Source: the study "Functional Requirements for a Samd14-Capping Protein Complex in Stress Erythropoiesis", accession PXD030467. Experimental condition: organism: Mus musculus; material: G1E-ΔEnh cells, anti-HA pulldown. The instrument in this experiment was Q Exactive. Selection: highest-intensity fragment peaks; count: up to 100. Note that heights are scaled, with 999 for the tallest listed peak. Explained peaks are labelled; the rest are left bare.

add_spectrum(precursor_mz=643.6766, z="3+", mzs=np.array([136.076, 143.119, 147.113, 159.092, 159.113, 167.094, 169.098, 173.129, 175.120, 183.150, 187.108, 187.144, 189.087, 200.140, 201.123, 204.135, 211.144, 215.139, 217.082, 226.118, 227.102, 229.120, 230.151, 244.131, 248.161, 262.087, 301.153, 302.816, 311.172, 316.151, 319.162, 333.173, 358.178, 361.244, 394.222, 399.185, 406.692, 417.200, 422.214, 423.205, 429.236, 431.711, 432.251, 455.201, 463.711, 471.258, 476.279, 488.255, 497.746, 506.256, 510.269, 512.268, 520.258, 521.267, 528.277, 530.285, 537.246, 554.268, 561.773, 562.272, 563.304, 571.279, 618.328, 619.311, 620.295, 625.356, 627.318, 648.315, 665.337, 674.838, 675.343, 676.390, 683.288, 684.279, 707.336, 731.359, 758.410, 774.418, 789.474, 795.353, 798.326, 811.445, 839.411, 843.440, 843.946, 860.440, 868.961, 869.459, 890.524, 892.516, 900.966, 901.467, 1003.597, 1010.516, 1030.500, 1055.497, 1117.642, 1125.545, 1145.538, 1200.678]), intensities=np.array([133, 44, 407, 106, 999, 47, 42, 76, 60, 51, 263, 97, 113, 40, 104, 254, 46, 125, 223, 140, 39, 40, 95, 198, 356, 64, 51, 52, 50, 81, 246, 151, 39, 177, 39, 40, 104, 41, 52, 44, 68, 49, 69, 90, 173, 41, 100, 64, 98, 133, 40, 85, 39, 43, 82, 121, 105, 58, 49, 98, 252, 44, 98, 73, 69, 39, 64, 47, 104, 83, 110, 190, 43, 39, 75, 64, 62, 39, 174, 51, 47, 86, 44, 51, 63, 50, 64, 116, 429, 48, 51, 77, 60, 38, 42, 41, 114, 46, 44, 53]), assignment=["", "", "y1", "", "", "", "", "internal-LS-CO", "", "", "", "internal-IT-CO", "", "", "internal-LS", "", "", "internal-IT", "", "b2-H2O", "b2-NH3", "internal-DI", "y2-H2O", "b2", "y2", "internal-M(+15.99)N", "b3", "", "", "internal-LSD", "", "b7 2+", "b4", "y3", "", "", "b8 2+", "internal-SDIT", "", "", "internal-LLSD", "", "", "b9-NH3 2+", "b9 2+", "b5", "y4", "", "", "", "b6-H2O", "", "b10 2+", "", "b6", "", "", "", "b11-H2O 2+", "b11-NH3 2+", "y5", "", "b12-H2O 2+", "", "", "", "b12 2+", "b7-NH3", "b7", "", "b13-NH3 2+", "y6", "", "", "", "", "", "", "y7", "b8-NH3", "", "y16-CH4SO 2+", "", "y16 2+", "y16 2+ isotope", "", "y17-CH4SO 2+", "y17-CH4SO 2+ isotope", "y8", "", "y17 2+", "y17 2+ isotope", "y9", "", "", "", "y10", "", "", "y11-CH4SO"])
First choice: KN(+0.98)GGLGHM(+15.99)NITLLSDITK, 99%
Mods: deamidation on N2 and oxidation on M8
Molecular formula: C82H141N23O28S
Mass error: +2.2 ppm
Intensity explained: 53%
Residues the ladder does not order: none